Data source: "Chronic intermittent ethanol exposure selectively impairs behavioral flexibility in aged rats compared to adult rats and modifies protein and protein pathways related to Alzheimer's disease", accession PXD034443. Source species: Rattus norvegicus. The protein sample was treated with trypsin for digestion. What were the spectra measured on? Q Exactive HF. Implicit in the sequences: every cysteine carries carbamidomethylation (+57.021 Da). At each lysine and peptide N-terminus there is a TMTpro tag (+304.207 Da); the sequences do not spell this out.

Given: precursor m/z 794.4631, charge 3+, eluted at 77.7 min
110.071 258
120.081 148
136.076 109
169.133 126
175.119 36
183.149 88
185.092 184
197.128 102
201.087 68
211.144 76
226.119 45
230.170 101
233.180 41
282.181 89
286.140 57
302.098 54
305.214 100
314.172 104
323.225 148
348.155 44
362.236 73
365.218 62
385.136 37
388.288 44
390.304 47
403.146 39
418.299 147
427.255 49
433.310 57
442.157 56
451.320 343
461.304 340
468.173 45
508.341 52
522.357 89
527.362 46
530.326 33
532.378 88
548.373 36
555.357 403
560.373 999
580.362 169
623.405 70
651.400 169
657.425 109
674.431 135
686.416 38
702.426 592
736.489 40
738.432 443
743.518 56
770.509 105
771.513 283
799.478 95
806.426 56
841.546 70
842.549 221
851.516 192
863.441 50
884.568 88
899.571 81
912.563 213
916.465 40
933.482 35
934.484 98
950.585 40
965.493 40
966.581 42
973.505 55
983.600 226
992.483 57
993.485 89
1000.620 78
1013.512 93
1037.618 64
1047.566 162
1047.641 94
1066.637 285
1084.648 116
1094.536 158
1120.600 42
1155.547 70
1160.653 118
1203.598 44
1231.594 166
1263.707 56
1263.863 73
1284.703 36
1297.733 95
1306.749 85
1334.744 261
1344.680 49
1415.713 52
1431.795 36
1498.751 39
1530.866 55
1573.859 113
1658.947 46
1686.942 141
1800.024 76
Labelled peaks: no assignments
Rank 1: no reliable match
Measured neutral mass: 2380.367 Da